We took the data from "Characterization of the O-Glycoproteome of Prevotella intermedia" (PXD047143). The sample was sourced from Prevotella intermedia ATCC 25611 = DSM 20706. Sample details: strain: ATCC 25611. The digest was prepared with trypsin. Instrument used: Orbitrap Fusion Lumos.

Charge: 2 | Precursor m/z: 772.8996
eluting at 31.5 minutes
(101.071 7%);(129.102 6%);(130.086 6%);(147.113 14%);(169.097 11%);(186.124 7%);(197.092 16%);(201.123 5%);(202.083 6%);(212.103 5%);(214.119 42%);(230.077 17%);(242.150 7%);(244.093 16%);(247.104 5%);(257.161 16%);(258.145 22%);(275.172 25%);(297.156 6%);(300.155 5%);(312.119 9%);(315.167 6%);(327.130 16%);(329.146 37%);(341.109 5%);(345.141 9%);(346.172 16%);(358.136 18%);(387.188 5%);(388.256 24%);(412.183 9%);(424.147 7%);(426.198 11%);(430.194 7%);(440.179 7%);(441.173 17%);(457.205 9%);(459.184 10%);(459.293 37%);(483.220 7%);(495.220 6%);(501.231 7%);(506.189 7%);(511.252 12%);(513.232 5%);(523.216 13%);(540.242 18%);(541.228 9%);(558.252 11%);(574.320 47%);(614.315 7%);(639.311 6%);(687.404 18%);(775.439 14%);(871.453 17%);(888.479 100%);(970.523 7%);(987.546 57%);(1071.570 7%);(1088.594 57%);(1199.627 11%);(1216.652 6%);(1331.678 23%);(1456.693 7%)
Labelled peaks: 147.113: y1 +K; 275.172: y2 +Q; 388.256: y3 +L; 459.293: y4 +A; 574.320: y5 +D; 687.404: y6 +I; 888.479: y8 +NS; 987.546: y9 +V; 1088.594: y10 +T; 1216.652: y11 +Q; 1331.678: y12 +D; 214.119: b2 +VN; 329.146: b3 +D; 457.205: b4 +Q; 558.252: b5 +T; 129.102: y1-18; 130.086: y1-17; 257.161: y2-18; 258.145: y2-17; 871.453: y8-17; 970.523: y9-17; 1071.570: y10-17; 1199.627: y11-17; 197.092: b2-17; 312.119: b3-17; 440.179: b4-17; 540.242: b5-18; 541.228: b5-17; 639.311: b6-18; 186.124: a2; 201.123: TV internal; 202.083: NS internal; 230.077: ND internal; 242.150: LQ internal; 244.093: DQ internal; 297.156: TVN-18 internal; 300.155: IDA internal; 315.167: TVN internal; 327.130: DQT-18 internal; 345.141: DQT internal; 358.136: NDQ internal; 387.188: SIDA internal; 430.194: NSID internal; 459.184: NDQT internal; 101.071: immonium Q
Best hit: VNDQTVNSIDALQK, confident
Formula: C64H109N19O25 | Calculated monoisotopic mass: 1543.7842 Da | Precursor neutral mass: 1543.785 Da